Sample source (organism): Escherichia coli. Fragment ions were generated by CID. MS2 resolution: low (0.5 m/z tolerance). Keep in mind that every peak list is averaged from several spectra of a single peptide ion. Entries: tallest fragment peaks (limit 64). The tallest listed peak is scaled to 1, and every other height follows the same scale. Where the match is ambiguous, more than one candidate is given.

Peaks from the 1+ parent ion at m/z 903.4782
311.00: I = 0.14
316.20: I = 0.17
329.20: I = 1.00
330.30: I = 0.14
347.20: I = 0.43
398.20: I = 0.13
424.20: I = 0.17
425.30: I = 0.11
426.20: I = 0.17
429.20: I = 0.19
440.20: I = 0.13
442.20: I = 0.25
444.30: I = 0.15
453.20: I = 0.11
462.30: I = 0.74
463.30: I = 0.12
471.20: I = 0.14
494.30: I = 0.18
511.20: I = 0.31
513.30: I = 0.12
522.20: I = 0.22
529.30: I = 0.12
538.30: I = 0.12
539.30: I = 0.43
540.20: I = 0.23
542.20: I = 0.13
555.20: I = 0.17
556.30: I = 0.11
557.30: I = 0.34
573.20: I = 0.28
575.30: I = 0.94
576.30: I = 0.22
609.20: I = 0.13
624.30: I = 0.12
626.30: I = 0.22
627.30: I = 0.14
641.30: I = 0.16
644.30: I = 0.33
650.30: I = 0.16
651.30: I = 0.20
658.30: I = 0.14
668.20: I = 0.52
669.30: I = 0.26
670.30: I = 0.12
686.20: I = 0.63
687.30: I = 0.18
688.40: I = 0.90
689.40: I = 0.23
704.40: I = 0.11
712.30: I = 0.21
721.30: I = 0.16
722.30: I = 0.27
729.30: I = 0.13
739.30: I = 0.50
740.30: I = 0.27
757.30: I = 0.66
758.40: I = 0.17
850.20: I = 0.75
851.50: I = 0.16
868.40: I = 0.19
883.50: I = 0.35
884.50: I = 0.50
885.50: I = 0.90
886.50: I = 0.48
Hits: {"SQILDEAK": "99%"}
Mods: none
Elemental formula: C38H66N10O15
Explained intensity: 55%
Backbone bonds with an ion: 6 of 7
Protein match: ATP synthase subunit b (atpF, P0ABA0)
Residues: 84-91
Protein's organism: Escherichia coli
Stretches of unproven order: S1-Q2
Ions assigned:
  329.20 b3
  347.20 y3
  424.20 b4-H2O
  442.20 b4
  462.30 y4
  463.30 y4 isotope
  529.30 a5
  539.30 b5-H2O
  557.30 b5
  575.30 y5
  576.30 y5 isotope
  658.30 a6
  668.20 b6-H2O
  669.30 b6-H2O isotope
  686.20 b6
  687.30 b6 isotope
  688.40 y6
  689.40 y6 isotope
  739.30 b7-H2O
  740.30 b7-H2O isotope
  757.30 b7
  758.40 b7 isotope
  885.50 prec-H2O